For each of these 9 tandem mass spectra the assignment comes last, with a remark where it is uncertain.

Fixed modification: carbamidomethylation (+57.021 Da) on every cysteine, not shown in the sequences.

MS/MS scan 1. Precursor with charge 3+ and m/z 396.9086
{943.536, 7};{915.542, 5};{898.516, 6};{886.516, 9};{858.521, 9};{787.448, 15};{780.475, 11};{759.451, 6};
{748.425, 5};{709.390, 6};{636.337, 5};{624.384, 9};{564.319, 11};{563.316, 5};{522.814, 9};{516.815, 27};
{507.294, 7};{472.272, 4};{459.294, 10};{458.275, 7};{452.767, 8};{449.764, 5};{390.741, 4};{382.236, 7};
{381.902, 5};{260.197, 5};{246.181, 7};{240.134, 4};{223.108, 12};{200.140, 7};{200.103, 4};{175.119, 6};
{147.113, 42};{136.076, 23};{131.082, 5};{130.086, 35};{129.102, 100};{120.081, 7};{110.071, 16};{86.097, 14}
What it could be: no reliable match
Measured neutral mass: 1187.704 Da

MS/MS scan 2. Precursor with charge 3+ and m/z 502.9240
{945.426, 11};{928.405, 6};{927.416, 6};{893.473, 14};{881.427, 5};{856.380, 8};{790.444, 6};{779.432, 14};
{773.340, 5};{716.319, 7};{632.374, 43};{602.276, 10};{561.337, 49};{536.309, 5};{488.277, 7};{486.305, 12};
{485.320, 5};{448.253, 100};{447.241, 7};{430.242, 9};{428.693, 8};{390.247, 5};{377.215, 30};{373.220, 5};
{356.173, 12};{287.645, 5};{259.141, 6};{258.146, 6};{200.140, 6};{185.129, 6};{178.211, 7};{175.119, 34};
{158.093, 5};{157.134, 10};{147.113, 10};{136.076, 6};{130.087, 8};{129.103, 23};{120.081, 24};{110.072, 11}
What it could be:
* FAHM(ox)VNGTAIATTR isolated at M+1 (confidence 99%)
Formula: C64H104N20O20S | Calculated mass: 1504.7456 Da | Measured neutral mass: 1505.750 Da (M+1 peak) | Stretches of unproven order: F1-H3, M4-V5
Identified fragments:
  175.12 y1
  377.22 y3
  448.25 y4
  561.34 y5
  632.37 y6
  790.44 y8
  356.17 b3
  602.28 b5
  716.32 b6
  773.34 b7
  945.43 b9
  158.09 y1-NH3
  259.14 y2-NH3
  430.24 y4-H2O
  856.38 b8-H2O
  428.69 b8-H2O++
  881.43 b9-CH4SO
  927.42 b9-H2O
  928.41 b9-NH3
  157.13 AI-CO internal
  185.13 AI internal
  110.07 imm H
  120.08 imm F

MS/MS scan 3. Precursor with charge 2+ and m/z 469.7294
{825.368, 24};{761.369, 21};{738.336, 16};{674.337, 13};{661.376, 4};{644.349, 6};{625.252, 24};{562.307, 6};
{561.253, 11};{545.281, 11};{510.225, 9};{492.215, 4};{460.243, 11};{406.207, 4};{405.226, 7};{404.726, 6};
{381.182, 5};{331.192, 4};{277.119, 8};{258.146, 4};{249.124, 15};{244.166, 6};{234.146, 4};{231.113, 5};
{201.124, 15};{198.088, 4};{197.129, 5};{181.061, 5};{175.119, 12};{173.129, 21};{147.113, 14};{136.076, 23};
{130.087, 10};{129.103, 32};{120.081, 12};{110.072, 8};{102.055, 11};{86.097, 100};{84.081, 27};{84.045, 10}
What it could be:
* LSIDEM(ox)SK (confidence 99%)
Formula: C38H67N9O16S | Calculated mass: 937.4426 Da | Measured neutral mass: 937.444 Da | Stretches of unproven order: none
Identified fragments:
  147.11 y1
  234.15 y2
  381.18 y3
  510.23 y4
  625.25 y5
  738.34 y6
  825.37 y7
  201.12 b2
  129.10 y1-H2O
  130.09 y1-NH3
  492.22 y4-H2O
  561.25 y5-CH4SO
  674.34 y6-CH4SO
  761.37 y7-CH4SO
  173.13 a2
  84.05 imm E-H2O
  84.08 imm K-NH3
  86.10 imm L/I
  102.06 imm E

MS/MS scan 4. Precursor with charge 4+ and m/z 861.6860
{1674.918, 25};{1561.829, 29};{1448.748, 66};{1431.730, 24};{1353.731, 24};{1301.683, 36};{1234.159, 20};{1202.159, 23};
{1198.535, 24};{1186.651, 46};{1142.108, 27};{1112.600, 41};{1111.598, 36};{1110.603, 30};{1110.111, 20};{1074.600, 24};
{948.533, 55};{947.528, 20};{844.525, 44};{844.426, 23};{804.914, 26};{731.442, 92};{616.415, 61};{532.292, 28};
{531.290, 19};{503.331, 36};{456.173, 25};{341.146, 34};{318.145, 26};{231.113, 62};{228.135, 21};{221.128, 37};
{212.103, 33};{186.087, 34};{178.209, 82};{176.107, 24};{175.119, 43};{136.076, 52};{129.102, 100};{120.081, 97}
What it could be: no reliable match
Measured neutral mass: 3442.715 Da

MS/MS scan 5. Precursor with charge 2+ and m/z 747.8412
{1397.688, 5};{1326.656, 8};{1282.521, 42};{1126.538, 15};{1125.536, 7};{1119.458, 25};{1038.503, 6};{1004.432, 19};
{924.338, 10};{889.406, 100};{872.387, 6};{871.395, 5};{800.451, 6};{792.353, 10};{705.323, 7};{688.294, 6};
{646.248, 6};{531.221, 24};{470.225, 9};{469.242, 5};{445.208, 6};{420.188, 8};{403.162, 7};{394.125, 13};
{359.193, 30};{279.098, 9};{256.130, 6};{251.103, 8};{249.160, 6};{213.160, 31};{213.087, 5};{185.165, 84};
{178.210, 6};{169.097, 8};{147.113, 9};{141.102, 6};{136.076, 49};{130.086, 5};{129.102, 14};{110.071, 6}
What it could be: no peptide assigned
Measured neutral mass: 1493.668 Da

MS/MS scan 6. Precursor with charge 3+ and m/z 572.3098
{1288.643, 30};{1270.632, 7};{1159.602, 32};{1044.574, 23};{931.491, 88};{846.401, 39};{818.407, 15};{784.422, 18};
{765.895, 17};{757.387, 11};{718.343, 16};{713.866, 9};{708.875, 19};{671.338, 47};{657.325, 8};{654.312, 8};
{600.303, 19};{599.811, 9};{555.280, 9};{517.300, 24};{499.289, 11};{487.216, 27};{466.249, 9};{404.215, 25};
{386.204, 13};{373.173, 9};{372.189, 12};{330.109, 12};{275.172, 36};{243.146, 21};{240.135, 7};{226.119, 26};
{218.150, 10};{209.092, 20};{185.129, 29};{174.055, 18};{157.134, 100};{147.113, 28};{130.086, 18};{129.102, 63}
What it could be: unidentified
Measured neutral mass: 1713.908 Da

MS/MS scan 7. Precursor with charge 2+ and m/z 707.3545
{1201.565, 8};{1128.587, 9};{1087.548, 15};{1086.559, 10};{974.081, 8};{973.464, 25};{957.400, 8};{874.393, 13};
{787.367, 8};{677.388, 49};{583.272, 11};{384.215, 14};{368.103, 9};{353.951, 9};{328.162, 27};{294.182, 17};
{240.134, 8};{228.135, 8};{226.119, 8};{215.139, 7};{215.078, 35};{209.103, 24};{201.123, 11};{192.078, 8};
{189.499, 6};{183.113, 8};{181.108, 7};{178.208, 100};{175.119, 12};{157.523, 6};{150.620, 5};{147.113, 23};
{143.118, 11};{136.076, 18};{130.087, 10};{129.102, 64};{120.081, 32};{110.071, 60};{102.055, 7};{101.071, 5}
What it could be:
* (ac)-N(deam)GLIVSGFSSDFK (confidence 90%)
Formula: C64H96N14O22 | Calculated mass: 1412.6824 Da | Measured neutral mass: 1412.694 Da | Stretches of unproven order: N1-L3, G7-F8, S9-D11
Identified fragments:
  147.11 y1
  294.18 y2
  583.27 y5
  787.37 y7
  874.39 y8
  973.46 y9
  1086.56 y10
  129.10 y1-H2O
  130.09 y1-NH3
  120.08 imm F

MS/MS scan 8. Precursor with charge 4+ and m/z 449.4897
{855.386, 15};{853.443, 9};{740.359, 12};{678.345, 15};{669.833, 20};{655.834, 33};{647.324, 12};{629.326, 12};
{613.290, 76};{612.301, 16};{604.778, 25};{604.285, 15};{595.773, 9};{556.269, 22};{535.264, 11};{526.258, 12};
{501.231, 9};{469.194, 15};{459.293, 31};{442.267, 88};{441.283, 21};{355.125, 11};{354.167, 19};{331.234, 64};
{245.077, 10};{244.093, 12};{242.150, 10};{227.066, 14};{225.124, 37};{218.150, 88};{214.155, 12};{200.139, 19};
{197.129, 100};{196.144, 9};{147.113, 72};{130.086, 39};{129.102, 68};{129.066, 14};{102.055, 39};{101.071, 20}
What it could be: none found
Measured neutral mass: 1793.930 Da

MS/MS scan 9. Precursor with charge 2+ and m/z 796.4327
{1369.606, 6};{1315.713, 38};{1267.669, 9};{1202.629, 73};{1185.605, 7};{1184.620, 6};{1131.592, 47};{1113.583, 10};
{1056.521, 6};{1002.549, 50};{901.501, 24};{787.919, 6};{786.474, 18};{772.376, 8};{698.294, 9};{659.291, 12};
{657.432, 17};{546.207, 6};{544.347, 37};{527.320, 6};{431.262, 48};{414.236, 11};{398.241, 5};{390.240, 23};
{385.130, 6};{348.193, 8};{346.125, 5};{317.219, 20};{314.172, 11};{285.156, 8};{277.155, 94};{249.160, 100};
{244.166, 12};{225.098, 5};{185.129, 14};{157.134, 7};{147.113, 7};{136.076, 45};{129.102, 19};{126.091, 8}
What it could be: unidentified
Measured neutral mass: 1590.851 Da

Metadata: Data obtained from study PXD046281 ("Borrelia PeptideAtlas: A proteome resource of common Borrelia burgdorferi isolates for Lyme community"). The material is from Borreliella burgdorferi.